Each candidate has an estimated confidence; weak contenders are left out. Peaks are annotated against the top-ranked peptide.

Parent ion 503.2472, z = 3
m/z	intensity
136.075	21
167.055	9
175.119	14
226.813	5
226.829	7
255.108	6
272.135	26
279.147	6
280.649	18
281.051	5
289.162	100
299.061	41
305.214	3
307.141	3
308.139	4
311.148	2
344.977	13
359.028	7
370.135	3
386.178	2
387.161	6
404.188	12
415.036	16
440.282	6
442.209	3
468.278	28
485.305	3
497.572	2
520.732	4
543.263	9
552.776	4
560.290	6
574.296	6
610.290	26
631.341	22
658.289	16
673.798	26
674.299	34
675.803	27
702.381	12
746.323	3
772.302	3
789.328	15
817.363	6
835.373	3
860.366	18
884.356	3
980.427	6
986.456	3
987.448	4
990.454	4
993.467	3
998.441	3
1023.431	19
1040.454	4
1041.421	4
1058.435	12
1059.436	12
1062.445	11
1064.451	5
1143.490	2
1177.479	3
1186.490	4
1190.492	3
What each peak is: 136.075 (Y immonium), 175.119 (y1), 272.135 (y2-NH3), 280.649 (y4++), 289.162 (y2), 305.214 (cleaved tag), 386.178 (y3-H2O), 387.161 (y3-NH3), 404.188 (y3), 440.282 (a1), 468.278 (b1), 497.572 (parent-NH3+++), 520.732 (y8++), 543.263 (y4-NH3), 552.776 (b6++), 560.290 (y4), 610.290 (b7++), 631.341 (b2), 658.289 (y5-NH3), 702.381 (b3), 789.328 (y6-NH3), 860.366 (y7-NH3), 1023.431 (y8-NH3), 1040.454 (y8)
Top candidate: [+304.2071]-YYAMDRDNR
P(correct): 0.99
Mods: a TMTpro tag on the N-terminus
Elemental formula: C58[13C]7H99N17[15N]2O20S
Intensity explained: 55%
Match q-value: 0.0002
Neutral mass: 1506.720 Da

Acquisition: The sample was digested using trypsin. Note that the instrument was Orbitrap Fusion Lumos.